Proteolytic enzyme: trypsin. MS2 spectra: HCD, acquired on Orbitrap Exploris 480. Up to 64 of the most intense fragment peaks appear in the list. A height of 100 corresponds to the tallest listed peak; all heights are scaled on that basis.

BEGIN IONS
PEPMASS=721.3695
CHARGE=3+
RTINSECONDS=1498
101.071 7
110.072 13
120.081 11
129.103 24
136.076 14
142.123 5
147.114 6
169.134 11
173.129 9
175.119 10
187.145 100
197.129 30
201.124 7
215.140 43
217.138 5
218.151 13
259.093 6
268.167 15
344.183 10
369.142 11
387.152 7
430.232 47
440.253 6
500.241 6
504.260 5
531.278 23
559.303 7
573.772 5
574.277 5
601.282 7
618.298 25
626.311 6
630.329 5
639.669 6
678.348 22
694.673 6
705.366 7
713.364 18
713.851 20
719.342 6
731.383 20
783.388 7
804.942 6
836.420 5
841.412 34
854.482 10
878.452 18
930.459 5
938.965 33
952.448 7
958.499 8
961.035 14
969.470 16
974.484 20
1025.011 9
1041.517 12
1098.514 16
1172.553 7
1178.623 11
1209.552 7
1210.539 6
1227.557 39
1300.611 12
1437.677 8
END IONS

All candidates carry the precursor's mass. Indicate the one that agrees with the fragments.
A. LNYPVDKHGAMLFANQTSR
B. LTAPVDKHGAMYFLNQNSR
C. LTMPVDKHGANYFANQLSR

Which one? B, LTAPVDKHGAMYFLNQNSR. Ion matches (b and y): 3 for A, 15 for B and 4 for C.

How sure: 99%
Fragment annotation: 175.119 = y1; 504.260 = y4; 618.298 = y5; 731.383 = y6; 878.452 = y7; 1041.517 = y8; 1172.553 = y9; 1300.611 = y11; 1437.677 = y12; 719.342 = y12^2; 783.388 = y13^2; 938.965 = y16^2; 626.311 = y16^3; 974.484 = y17^2; 1025.011 = y18^2; 215.140 = b2; 713.364 = y6-H2O; 930.459 = y16-NH3^2; 197.129 = b2-H2O; 268.167 = b3-H2O; 187.145 = a2; 440.253 = int PVDK; 101.071 = imm. Q; 110.072 = imm. H; 120.081 = imm. F; 136.076 = imm. Y